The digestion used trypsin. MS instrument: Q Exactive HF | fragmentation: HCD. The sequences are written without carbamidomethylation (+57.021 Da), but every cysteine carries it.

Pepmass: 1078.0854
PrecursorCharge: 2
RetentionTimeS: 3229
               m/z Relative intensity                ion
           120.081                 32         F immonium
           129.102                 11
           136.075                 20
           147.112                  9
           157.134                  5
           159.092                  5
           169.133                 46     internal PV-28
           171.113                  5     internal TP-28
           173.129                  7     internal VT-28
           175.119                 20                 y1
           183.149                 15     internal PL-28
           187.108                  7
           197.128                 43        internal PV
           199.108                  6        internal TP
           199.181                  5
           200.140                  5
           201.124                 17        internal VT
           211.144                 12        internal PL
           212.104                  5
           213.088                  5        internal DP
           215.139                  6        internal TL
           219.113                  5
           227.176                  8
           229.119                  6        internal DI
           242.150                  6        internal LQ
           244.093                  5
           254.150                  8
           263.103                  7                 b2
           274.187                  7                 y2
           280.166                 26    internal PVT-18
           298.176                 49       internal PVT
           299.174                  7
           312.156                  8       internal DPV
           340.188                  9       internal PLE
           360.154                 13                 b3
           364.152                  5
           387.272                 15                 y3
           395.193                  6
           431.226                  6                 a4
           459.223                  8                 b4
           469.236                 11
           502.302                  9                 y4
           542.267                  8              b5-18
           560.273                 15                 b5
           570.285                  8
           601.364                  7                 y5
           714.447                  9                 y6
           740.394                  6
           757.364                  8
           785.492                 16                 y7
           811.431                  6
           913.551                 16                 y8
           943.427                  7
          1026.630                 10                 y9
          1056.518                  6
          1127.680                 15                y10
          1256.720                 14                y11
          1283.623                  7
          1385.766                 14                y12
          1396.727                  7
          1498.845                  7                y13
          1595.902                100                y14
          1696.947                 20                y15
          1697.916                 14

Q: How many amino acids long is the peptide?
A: 19 amino acid residues.

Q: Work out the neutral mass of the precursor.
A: From (m/z − 1.00728) × 2 we get 2154.156 Da.

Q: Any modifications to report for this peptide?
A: No, nothing to report.

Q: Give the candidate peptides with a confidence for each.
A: FDPVTPLEETLQALVDIVR (firm)

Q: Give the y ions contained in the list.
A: y1, y2, y3, y4, y5, y6, y7, y8, y9, y10, y11, y12, y13, y14 and y15.

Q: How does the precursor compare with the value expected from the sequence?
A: The calculated m/z comes out at 1078.0859, for an error of -0.5 ppm.